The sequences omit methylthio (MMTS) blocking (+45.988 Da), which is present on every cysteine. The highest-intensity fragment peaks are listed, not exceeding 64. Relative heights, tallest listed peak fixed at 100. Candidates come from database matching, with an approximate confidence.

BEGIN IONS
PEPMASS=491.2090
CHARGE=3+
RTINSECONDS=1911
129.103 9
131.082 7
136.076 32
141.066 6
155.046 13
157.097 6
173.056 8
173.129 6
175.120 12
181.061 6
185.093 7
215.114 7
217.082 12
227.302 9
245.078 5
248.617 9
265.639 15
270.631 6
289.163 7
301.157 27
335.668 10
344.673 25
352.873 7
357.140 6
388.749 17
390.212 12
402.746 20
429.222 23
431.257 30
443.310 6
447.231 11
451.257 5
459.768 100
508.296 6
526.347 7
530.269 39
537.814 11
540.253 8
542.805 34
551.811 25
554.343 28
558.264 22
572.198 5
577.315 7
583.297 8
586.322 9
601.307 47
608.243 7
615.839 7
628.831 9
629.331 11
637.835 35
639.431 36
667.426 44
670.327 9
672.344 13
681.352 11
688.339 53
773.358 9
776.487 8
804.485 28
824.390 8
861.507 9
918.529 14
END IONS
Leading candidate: DEANSMEYDNRK
Estimated probability: 60%
Fragment assignments: y1-H2O 129.103, imm. Y 136.076, a2 217.082, b2 245.078, y6 824.390

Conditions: The sample was taken from Arabidopsis thaliana. The sample: strain: Col-0; material: seedlings, 7-day-old; extract: streptavidin pull-down of biotinylated proteins, on-bead trypsin digest. For digestion, trypsin was used. The instrument was Orbitrap Exploris 480, and the fragmentation method was HCD.